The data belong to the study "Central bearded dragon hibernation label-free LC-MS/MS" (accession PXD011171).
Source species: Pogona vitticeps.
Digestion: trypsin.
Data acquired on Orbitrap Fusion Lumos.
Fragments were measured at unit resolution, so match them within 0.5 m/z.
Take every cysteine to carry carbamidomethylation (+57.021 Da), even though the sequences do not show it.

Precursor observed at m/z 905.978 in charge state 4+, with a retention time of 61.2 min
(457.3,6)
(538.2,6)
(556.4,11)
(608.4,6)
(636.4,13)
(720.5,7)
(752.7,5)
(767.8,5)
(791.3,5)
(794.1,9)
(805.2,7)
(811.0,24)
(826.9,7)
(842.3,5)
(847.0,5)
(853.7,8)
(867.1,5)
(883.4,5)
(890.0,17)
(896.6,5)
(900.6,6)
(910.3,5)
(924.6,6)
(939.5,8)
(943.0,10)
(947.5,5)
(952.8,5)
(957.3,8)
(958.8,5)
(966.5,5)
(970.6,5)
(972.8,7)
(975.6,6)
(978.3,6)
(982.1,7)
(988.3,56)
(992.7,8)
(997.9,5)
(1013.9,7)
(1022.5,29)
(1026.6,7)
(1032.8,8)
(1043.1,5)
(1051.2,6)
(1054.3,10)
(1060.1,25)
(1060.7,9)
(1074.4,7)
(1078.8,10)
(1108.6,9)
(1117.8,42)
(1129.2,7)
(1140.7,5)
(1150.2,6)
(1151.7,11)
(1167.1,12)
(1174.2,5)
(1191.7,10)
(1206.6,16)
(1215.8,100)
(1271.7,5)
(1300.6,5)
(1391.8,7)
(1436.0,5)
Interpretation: TVQQVPVGPDGLPVDGSPVPNNYIQTIDRNFRK (prob. 0.90)
Molecular formula: C160H254N46O50
Calculated mass: 3619.8747 Da
Bonds covered: 12 of 32
Protein's organism: Pogona vitticeps
Precursor neutral mass: 3619.883 Da
Annotation: [(720.5, "y(5)"), (890.0, "y(14)^2"), (939.5, "y(15)^2"), (988.3, "y(16)^2"), (1060.1, "y(18)^2"), (1117.8, "y(19)^2"), (1167.1, "y(20)^2"), (1215.8, "y(21)^2"), (811.0, "y(21)^3"), (457.3, "b(4)"), (556.4, "b(5)"), (1078.8, "b(11)"), (1191.7, "b(12)"), (970.6, "b(20)^2"), (1108.6, "y(19)-18^2"), (1206.6, "y(21)-18^2"), (636.4, "b(6)-17"), (1022.5, "y(17)-18^2 or y(28)^3")]